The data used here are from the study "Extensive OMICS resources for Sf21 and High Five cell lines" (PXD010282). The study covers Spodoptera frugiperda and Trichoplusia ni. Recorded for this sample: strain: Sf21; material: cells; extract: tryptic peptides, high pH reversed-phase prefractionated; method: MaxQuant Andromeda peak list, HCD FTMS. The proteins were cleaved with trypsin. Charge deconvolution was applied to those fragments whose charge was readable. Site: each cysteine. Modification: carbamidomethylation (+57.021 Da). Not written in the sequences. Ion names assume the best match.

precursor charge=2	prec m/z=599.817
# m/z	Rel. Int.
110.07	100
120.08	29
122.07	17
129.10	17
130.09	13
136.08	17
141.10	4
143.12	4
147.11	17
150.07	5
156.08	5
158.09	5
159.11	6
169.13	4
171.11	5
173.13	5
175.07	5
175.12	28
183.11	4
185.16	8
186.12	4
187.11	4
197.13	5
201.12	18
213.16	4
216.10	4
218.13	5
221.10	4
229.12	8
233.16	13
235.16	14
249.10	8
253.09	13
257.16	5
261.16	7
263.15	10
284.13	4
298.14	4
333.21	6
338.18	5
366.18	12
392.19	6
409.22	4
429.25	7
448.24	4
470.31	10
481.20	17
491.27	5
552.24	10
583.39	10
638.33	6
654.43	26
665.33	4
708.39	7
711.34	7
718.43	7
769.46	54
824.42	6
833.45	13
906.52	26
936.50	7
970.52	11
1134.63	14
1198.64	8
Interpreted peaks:
y1 +R 175.12
y6 718.43
y7 +D 833.45
y8 +H 970.52
b2 +[Formyl]-SL 229.12
b3 +H 366.18
b4 +D 481.20
b5 +A 552.24
b6 +I 665.33
y1-NH3 158.09
y2-NH3 257.16
y4-CH4SO 470.31
y5-CH4SO 583.39
y6-CH4SO 654.43
y7-CH4SO 769.46
y8-CH4SO 906.52
a2 201.12
a3 338.18
H immonium 110.07
Plausible peptides:
- [Formyl]-SLHDAIM[Oxidation]IVR: 85%
Modified residues: formylation on the N-terminus and oxidation on M7
Formula: C51H87N15O16S
Monoisotopic mass: 1197.6176 Da
Intensity explained: 51%
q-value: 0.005
Order not fixed by the main ion series: S1-L2, M7-V9